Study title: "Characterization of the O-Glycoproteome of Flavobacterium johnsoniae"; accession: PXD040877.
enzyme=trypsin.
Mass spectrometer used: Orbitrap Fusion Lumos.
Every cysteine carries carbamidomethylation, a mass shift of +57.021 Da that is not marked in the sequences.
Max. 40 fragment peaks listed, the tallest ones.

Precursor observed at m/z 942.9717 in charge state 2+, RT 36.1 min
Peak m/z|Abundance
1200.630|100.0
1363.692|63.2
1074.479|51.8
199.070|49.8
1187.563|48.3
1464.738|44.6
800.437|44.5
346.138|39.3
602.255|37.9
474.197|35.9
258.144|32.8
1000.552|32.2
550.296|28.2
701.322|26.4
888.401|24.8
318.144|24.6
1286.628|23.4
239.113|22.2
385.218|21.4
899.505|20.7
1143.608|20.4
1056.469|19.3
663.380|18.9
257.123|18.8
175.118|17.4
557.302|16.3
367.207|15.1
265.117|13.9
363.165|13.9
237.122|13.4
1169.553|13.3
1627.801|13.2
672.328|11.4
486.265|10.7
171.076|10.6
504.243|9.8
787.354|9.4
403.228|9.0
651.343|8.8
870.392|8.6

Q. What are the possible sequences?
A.
1. SGIYTYGE(me)TVHIFVER - probable

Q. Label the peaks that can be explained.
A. 175.12: y1, 237.12: internal YT-CO, 258.14: b3, 265.12: internal YT, 385.22: y3-H2O, 403.23: y3, 504.24: b5-H2O, 550.30: y4, 663.38: y5, 800.44: y6, 899.51: y7, 1000.55: y8, 1143.61: y9, 1200.63: y10, 1363.69: y11, 1464.74: y12, 1627.80: y13

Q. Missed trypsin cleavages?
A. Count: 0.

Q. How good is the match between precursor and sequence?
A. Calculation gives m/z 942.9782, hence an error of -6.8 ppm.